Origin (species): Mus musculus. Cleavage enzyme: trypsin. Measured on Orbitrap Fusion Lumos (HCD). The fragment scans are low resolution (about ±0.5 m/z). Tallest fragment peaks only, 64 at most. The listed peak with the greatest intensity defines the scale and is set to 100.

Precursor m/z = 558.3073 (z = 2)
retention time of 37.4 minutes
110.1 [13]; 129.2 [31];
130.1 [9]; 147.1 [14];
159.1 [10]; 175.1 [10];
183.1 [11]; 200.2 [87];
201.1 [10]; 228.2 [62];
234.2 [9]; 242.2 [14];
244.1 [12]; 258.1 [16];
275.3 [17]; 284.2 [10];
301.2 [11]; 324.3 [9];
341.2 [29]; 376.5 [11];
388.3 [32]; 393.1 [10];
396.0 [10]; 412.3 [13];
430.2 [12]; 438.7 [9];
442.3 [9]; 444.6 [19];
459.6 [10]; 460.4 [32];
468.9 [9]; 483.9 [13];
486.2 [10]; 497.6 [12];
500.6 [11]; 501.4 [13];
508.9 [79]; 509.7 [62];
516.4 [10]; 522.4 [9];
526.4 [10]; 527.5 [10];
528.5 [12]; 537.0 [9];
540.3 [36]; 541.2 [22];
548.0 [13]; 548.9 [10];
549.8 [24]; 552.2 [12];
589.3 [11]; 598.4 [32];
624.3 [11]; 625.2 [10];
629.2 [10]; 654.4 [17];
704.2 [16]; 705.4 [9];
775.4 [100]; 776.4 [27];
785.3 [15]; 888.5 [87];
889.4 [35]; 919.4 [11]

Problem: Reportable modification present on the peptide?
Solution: No modification to report.

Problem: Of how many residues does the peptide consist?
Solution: 10 residues.

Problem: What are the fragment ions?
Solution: 147.1 is y1; 460.4 is y4; 589.3 is y5; 704.2 is y6; 775.4 is y7; 388.3 is y7^2; 888.5 is y8; 501.4 is y9^2; 228.2 is b2; 341.2 is b3; 412.3 is b4; 129.2 is y1-18; 324.3 is b3-17; 200.2 is a2; 705.4 is y6 M+1; 776.4 is y7 M+1; 889.4 is y8 M+1

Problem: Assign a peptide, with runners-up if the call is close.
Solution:
- NLIADENKAK - secure

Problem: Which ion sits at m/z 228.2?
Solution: m/z 228.2: b2, the first 2 residues (NL), charge 1+.

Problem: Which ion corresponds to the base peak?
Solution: m/z 775.4 is y7: the last 7 residues (ADENKAK), charge 1+.

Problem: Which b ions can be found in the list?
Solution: b2, b3 and b4.